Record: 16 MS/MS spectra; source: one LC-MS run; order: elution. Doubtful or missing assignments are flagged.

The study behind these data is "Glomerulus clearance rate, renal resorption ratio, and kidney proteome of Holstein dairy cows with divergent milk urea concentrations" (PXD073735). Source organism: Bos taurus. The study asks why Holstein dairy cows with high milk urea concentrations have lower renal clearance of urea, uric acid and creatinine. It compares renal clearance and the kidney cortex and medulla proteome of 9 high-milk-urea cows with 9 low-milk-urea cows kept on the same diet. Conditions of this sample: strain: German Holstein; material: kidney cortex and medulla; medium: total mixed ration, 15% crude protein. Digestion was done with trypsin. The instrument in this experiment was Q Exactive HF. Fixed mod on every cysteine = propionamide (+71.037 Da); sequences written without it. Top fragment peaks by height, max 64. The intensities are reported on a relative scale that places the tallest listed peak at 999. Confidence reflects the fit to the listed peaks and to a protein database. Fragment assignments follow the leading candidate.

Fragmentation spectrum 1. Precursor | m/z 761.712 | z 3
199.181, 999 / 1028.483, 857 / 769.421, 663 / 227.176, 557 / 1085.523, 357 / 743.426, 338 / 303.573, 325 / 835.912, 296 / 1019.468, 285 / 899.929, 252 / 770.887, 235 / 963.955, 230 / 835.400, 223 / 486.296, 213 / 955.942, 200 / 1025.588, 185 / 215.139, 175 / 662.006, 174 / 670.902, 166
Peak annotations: {"a2": 199.18, "b2": 227.18, "y4": 486.30, "y7": 769.42, "y14 2+": 770.89, "y15 2+": 835.40, "y16 2+": 899.93, "y17 2+": 963.96, "y18-H2O 2+": 1019.47, "y10": 1025.59, "y18 2+": 1028.48}
Possible identities:
#1 ILEQEEEEEQAGKPGEPNKK picked at isotope +1 (prob. 0.90)

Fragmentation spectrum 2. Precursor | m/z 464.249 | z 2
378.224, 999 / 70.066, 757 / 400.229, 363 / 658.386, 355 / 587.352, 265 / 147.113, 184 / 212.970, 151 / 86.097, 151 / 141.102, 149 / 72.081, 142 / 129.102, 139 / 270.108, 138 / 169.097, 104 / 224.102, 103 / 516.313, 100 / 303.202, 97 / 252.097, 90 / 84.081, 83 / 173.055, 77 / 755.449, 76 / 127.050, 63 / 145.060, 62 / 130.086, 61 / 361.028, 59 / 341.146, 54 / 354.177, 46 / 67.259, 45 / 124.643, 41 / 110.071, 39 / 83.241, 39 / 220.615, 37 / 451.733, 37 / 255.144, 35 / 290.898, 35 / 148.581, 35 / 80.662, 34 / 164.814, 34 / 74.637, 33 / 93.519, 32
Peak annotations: {"P immonium": 70.07, "V immonium": 72.08, "K-NH3 immonium": 84.08, "y1-H2O": 129.10, "y1-NH3": 130.09, "internal PA-CO": 141.10, "a2": 145.06, "y1": 147.11, "internal PA": 169.10, "b2": 173.06, "b3-H2O": 252.10, "b3": 270.11, "y3": 303.20, "b4": 341.15, "internal PAAN": 354.18, "y8 2+": 378.22, "y5": 516.31, "y6": 587.35, "y7": 658.39, "y8": 755.45}
Possible identities:
#1 (+27.99)-GSPAANVGVK (prob. 0.80)
#2 GS(+27.99)PAANVGVK (prob. 0.05)

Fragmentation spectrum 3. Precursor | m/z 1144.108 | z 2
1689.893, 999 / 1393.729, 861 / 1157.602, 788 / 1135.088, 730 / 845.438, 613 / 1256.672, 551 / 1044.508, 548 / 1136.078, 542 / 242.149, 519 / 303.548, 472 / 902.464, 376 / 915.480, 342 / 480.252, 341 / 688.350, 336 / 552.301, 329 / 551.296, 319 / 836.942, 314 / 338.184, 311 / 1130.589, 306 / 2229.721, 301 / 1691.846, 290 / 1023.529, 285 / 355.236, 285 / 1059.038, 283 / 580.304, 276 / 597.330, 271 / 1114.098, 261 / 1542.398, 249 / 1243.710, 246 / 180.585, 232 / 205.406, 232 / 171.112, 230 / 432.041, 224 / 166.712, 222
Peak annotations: {"b2": 171.11, "b3": 242.15, "y2": 338.18, "b4": 355.24, "y4": 480.25, "y5": 551.30, "b6-H2O": 580.30, "y6": 688.35, "y15-NH3 2+": 836.94, "y15 2+": 845.44, "y16 2+": 902.46, "y8": 915.48, "y18 2+": 1023.53, "y9": 1044.51, "y19 2+": 1059.04, "b11": 1130.59, "parent-H2O 2+": 1135.09, "y10": 1157.60, "y11": 1256.67, "y12": 1393.73, "y15": 1689.89}
Possible identities:
#1 AVALQ(+0.98)NPQAHVIENLHAAAYR (prob. 0.35)
#2 AVALQNPQAHVIENLHAAAYR picked at isotope +1 (prob. 0.35)
#3 AVALQN(+0.98)PQAHVIENLHAAAYR (prob. 0.20)

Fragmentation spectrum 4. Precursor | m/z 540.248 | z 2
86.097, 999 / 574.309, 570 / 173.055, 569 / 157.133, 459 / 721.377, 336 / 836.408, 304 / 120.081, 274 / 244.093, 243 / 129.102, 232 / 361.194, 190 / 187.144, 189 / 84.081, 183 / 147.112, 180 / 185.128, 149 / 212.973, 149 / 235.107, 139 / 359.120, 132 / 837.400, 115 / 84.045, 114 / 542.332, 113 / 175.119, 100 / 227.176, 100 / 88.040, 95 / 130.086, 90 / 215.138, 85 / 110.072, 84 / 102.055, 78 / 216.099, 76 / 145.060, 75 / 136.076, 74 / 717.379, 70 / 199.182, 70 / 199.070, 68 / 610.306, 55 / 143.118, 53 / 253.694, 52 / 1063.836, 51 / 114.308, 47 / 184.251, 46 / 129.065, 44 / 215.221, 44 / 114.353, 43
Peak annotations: {"a1": 88.04, "F immonium": 120.08, "internal GA": 129.07, "a2": 145.06, "b2": 173.06, "y1": 175.12, "a3": 216.10, "b3": 244.09, "b4": 359.12, "y4": 574.31, "y5": 721.38, "y6": 836.41}
Possible identities:
#1 DGADFGK(+27.99)WR (prob. 0.90)

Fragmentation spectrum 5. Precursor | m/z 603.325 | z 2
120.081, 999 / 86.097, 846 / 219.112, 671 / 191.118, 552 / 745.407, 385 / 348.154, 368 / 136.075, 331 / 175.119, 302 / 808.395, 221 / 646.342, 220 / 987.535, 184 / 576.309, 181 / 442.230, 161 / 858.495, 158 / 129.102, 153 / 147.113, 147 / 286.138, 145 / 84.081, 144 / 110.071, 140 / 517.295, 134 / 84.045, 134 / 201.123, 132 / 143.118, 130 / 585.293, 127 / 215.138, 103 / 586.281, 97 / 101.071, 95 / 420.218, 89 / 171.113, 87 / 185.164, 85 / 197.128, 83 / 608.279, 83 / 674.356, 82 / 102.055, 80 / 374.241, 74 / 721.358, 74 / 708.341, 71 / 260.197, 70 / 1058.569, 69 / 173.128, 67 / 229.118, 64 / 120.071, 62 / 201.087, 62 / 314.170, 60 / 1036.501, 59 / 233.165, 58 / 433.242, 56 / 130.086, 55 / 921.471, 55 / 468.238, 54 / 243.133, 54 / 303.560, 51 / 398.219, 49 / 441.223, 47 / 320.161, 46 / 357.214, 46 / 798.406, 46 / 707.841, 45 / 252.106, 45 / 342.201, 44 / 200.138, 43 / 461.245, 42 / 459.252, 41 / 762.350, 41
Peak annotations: {"E-H2O immonium": 84.05, "K-NH3 immonium": 84.08, "L/I immonium": 86.10, "E immonium": 102.06, "F immonium": 120.08, "y1-H2O": 129.10, "y1-NH3": 130.09, "y1": 147.11, "a2": 191.12, "internal AE": 201.09, "internal VE-CO": 201.12, "internal EI-CO": 215.14, "b2": 219.11, "internal VE": 229.12, "internal EI": 243.13, "y2": 260.20, "internal AEI": 314.17, "a3": 320.16, "internal EIV": 342.20, "b3": 348.15, "y3-NH3": 357.21, "y3": 374.24, "a4": 433.24, "b4": 461.25, "y4": 517.30, "y5": 646.34, "y6": 745.41, "y7": 858.50, "y8": 987.54, "y9": 1058.57}
Possible identities:
#1 FAEIVEE(+14.02)NLK (prob. 0.85)

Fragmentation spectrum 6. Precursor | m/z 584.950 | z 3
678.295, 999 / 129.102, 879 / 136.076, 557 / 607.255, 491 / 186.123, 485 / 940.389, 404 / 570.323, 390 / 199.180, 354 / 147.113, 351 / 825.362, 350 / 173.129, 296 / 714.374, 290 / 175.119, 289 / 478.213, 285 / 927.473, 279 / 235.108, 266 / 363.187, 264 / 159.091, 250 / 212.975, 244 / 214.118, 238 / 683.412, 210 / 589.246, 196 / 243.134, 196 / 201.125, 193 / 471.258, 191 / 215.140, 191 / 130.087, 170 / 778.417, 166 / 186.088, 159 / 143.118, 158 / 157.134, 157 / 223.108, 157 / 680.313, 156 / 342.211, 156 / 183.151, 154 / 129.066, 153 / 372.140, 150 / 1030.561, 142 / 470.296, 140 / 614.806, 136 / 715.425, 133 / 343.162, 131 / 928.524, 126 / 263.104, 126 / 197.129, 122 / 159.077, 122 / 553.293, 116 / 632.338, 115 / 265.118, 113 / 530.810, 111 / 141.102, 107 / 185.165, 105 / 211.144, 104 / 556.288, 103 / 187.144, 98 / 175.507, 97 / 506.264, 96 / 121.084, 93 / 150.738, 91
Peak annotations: {"y1-H2O": 129.10, "y1-NH3": 130.09, "y1": 147.11, "a2": 186.12, "b2": 214.12, "internal LE-CO": 215.14, "internal DF-CO": 235.11, "internal LE": 243.13, "internal DF": 263.10, "b3": 342.21, "y3": 363.19, "internal KEVL": 470.30, "b4": 471.26, "y4": 478.21, "b5-NH3": 553.29, "b5": 570.32, "y5-H2O": 589.25, "y5": 607.26, "y6": 678.30, "b6": 683.41, "y7": 825.36, "b8": 927.47, "y8": 940.39}
Possible identities:
#1 NVKEVLEDFAEDSEK picked at isotope +1 (prob. 0.99)

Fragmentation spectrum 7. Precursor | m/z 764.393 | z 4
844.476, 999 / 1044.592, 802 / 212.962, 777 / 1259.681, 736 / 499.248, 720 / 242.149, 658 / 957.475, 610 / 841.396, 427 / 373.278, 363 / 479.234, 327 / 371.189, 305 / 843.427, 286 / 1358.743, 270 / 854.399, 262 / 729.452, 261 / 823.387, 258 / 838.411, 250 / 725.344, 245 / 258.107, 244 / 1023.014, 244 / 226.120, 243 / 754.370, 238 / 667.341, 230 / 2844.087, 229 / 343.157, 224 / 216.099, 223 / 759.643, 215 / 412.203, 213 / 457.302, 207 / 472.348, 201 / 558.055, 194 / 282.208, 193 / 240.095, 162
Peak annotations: {"internal SQ": 216.10, "internal QP": 226.12, "internal QE-H2O": 240.10, "b2": 242.15, "internal QE": 258.11, "b3": 371.19, "y3": 373.28, "y4": 472.35, "b4": 499.25, "b6": 667.34, "y6": 729.45, "b7": 754.37, "parent-NH3 4+": 759.64, "b8-H2O": 823.39, "b8": 841.40, "y15-NH3 2+": 843.43, "y7": 844.48, "y9": 1044.59, "y11": 1259.68, "y12": 1358.74}
Possible identities:
#1 LQEQPASSPQGVQQDTVSQSLDQEVLLK picked at isotope +2 (prob. 0.90)

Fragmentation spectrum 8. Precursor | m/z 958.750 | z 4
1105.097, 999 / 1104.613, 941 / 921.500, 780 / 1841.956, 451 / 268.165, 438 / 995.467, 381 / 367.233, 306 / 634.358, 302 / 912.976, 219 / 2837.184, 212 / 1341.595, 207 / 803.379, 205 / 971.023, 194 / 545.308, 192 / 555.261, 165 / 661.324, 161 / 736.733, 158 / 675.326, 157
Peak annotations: {"internal PAV": 268.17, "internal PAVV": 367.23, "b10 2+": 555.26, "y5": 634.36, "b13-NH3 2+": 675.33, "y21 3+": 736.73, "b15-H2O 2+": 803.38, "y17-NH3 2+": 912.98, "y17 2+": 921.50, "y18 2+": 971.02, "b9": 995.47, "y21 2+": 1104.61, "y17": 1841.96}
Possible identities:
#1 INNAHTIGCNAVSWAPAVVPGSLIDQPSGQKPNYIK picked at isotope +1 (prob. 0.60)

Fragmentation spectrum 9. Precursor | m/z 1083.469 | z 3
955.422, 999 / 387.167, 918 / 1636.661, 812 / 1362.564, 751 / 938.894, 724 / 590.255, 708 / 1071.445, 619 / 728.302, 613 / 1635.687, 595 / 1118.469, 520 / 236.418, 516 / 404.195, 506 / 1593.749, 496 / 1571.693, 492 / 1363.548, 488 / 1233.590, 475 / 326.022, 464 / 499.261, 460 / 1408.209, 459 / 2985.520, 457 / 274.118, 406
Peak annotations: {"internal SW": 274.12, "b3-NH3": 387.17, "b3": 404.20, "b4-H2O": 499.26, "y5": 728.30, "y7": 955.42, "y10": 1362.56, "b14-H2O": 1593.75, "y12": 1635.69}
Possible identities:
#1 QQFIEYDKNSDGSVSWDEYNIQM(+15.99)YDR picked at isotope +2 (prob. 0.50)
#2 QQFIEYDKN(+0.98)SDGSVSWDEYNIQM(+15.99)YDR picked at isotope +1 (prob. 0.10)

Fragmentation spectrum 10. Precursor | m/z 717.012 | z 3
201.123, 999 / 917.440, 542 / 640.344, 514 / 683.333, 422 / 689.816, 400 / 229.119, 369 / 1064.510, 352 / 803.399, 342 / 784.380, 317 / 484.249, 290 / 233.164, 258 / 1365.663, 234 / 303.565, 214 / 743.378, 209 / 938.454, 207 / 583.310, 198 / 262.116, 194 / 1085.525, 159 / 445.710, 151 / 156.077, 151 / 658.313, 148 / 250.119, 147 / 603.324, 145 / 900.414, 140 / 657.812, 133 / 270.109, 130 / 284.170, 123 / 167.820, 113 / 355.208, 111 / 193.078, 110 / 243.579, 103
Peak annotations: {"a2": 201.12, "b2": 229.12, "internal FN": 262.12, "y2": 284.17, "y3": 355.21, "y4": 484.25, "b6": 583.31, "y6": 640.34, "y12 2+": 683.33, "b8": 784.38, "y7": 803.40, "y8-NH3": 900.41, "y8": 917.44, "b10": 938.45, "y9": 1064.51, "b11": 1085.53, "y12": 1365.66}
Possible identities:
#1 DIT(-18.01)GTLSNPGFFNYGVEAHK (prob. 0.30)
#2 DITGT(-18.01)LSNPGFFNYGVEAHK (prob. 0.30)
#3 DITGTLS(-18.01)NPGFFNYGVEAHK (prob. 0.30)

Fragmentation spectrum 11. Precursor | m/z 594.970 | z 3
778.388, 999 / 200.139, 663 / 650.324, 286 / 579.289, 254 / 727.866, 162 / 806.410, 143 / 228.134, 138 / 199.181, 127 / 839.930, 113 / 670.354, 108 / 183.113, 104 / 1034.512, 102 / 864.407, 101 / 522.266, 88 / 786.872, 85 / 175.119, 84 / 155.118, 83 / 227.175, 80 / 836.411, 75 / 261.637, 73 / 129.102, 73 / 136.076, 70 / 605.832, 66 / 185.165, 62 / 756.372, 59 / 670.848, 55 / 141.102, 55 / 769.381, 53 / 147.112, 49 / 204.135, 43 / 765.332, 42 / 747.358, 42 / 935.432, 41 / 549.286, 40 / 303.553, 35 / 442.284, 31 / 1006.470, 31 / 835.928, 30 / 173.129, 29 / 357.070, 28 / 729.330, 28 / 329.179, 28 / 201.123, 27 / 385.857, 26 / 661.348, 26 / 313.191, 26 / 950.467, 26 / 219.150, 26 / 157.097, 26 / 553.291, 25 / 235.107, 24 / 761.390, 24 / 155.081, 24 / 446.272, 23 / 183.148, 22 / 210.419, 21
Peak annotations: none
Possible identities: unknown

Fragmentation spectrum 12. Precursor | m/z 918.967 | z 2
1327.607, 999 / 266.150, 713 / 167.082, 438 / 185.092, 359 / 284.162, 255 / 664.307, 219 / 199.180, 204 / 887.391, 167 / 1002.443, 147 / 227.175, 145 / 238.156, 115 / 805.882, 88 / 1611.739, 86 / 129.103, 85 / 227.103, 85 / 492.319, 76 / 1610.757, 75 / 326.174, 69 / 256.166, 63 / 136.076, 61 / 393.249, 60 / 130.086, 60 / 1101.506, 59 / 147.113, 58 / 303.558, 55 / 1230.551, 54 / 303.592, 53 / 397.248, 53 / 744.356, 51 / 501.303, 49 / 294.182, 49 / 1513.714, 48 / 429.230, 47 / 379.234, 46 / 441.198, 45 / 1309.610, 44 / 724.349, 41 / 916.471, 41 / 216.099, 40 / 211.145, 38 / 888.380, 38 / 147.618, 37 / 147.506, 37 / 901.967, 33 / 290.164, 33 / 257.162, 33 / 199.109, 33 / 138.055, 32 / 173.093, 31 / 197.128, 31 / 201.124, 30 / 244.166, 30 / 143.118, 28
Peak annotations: none
Possible identities: no reliable match

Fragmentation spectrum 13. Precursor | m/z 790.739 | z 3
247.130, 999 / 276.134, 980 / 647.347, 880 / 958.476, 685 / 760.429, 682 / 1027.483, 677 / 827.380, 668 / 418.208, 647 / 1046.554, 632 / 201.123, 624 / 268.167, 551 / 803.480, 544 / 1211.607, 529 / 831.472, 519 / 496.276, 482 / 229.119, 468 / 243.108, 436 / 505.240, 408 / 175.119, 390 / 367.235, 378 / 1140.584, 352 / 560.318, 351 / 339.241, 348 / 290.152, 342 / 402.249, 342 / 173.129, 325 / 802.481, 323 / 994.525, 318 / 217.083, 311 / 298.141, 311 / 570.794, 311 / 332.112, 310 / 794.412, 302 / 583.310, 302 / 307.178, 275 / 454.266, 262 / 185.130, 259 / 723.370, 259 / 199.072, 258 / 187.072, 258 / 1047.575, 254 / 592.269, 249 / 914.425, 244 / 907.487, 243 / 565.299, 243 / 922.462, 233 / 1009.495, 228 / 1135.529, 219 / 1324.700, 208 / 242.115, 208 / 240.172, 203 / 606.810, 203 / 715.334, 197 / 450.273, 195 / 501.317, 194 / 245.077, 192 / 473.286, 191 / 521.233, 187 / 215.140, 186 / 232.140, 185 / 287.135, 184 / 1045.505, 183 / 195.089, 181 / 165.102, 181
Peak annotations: {"y2-H2O": 229.12, "internal GPS": 242.12, "y2": 247.13, "internal PGL": 268.17, "b3": 290.15, "internal PEA": 298.14, "internal SED": 332.11, "internal PGLV": 367.24, "b4": 418.21, "internal PGLVE": 496.28, "internal PGLVES": 583.31, "b7": 715.33, "y9": 958.48, "b11": 1027.48, "y10": 1045.51, "b12": 1140.58, "b13": 1211.61, "b14": 1324.70}
Possible identities:
#1 AAFQPEAGPSALALSPGLVESEDL picked at isotope +1 (prob. 0.90)

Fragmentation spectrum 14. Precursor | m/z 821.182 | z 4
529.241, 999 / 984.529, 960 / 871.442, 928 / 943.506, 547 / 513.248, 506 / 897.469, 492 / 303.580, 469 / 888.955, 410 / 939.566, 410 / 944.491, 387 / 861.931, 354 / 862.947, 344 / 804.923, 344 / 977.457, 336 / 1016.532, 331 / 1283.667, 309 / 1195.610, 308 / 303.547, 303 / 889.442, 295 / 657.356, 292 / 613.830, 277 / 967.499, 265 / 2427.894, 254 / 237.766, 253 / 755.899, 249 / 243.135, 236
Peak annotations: {"y5": 513.25, "b12 2+": 613.83, "b7": 657.36, "y15 2+": 804.92, "y16 2+": 861.93, "b9": 871.44, "y17-NH3 2+": 888.96, "y17 2+": 897.47, "b10-NH3": 967.50, "b10": 984.53, "y11": 1195.61}
Possible identities:
#1 SVGEKGVDVIIEM(+15.99)LANVNLSNDLNLLSHGGR picked at isotope +2 (prob. 0.90)

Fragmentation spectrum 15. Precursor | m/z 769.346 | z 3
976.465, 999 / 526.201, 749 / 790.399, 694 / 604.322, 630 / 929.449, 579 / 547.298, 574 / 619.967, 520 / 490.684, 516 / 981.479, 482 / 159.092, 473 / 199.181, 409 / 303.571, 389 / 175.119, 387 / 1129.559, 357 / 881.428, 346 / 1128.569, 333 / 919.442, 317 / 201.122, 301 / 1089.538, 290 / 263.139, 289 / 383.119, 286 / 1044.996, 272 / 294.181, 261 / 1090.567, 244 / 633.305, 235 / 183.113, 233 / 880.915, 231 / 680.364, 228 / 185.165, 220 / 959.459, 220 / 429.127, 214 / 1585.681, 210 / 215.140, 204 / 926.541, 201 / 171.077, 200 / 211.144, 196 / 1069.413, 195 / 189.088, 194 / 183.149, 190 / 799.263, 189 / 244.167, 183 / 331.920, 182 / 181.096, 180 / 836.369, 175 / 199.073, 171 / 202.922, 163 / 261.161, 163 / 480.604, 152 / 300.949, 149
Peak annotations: {"W immonium": 159.09, "y1": 175.12, "y4": 547.30, "y5": 604.32, "y6": 790.40, "y7": 919.44, "y8": 976.47, "b9": 1069.41, "y9": 1089.54}
Possible identities:
#1 M(+15.99)QDYDEVTAFLGEWGPFQR picked at isotope +1 (prob. 0.90)

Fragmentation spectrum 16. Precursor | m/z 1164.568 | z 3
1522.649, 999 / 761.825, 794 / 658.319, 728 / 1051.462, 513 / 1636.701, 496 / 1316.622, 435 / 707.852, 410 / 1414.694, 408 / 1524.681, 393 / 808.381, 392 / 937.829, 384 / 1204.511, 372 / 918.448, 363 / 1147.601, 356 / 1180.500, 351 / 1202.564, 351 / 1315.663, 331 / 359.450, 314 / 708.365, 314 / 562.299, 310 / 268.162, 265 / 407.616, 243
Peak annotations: {"y5": 562.30, "y13 2+": 761.83, "y7": 808.38, "y9": 1051.46, "y10": 1180.50, "b11": 1202.56, "b13": 1414.69, "y13": 1522.65, "y14": 1636.70}
Possible identities:
#1 FALNNPEMVEGLVLINVNPCAEGWMDWAASK picked at isotope +2 (prob. 0.85)